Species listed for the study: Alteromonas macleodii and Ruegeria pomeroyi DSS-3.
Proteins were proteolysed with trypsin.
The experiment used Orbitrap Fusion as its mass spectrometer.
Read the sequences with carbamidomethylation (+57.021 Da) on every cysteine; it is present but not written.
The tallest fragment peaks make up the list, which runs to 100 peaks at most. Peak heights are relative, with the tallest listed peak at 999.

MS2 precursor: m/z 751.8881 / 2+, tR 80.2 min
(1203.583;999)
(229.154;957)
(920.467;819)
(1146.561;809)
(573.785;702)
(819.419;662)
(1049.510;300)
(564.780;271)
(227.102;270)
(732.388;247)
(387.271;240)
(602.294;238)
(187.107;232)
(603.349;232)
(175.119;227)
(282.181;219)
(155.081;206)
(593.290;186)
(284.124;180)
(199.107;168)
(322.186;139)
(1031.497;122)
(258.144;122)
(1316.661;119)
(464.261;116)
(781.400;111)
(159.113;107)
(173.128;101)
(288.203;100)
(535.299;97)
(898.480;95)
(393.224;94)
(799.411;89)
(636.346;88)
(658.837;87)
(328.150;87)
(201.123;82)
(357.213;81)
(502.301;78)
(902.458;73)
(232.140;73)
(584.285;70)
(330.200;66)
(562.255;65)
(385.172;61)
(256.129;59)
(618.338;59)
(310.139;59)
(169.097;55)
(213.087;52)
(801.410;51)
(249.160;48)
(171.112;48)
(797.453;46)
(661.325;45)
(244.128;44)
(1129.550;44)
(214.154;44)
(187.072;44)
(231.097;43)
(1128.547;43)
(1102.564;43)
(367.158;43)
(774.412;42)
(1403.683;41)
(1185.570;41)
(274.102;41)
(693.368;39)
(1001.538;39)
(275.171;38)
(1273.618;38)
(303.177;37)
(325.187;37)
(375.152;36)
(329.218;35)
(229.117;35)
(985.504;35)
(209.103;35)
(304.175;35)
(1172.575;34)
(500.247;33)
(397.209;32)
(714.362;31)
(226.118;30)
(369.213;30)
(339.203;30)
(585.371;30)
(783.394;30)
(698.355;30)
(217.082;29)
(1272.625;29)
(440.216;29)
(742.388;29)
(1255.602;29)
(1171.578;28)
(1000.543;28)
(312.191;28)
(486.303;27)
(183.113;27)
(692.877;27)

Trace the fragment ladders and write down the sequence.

Precursor m/z = 751.8881, charge = 2+, neutral mass = 1501.762 Da.

y series, read from the C-terminus, starting from water plus a proton (19.018):
y1 175.119: +156.101 = R
y2 288.203: +113.084 = L/I
y3 387.271: +99.068 = V
y4 502.301: +115.030 = D
y5 603.349: +101.048 = T
y6 732.388: +129.039 = E
y7 819.419: +87.031 = S
y8 920.467: +101.048 = T
y9 1049.510: +129.043 = E
y10 1146.561: +97.051 = P
y11 1203.583: +57.022 = G
y12 1316.661: +113.078 = L/I
Step from the last y ion to MH+: 186.11 = possibly S + V (order not shown)

In the b series, reading runs from the N-terminus and begins at a proton (1.007):
b2 187.107: +186.100 = possibly S + V (order not shown)
b4 357.213: +170.106 = possibly A + V, or G + L/I (order not shown)

Together the steps give [gap 186.100]LGPETSETDVLR, with each open stretch written as its mass. I and L are not distinguished.

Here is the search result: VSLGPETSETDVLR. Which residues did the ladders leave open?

186.100 = VS (calculated 186.100)
The whole peptide comes to 1501.762 Da, against 1501.762 measured.

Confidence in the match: 0.99
Fragment ions: 155.081 = int GP, 159.113 = a2, 169.097 = b2-H2O, 171.112 = int LG, 173.128 = int SL-CO, 175.119 = y1, 183.113 = int SL-H2O, 187.107 = b2, 199.107 = int PE-CO, 201.123 = int SL, 213.087 = int ET-H2O, 217.082 = int SE, 227.102 = int PE, 231.097 = int ET, 258.144 = int SLG, 282.181 = b3-H2O, 284.124 = int GPE, 288.203 = y2, 310.139 = int PET-H2O, 328.150 = int PET, 329.218 = a4, 339.203 = b4-H2O, 357.213 = b4, 385.172 = int GPET, 387.271 = y3, 397.209 = int LGPE, 502.301 = y4, 564.780 = y10-H2O^2+, 573.785 = y10^2+, 593.290 = y11-H2O^2+, 602.294 = y11^2+, 603.349 = y5, 658.837 = y12^2+, 732.388 = y6, 801.410 = y7-H2O, 819.419 = y7, 902.458 = y8-H2O, 920.467 = y8, 1031.497 = y9-H2O, 1049.510 = y9, 1128.547 = y10-H2O, 1129.550 = y10-H2O isotope, 1146.561 = y10, 1185.570 = y11-H2O, 1203.583 = y11, 1316.661 = y12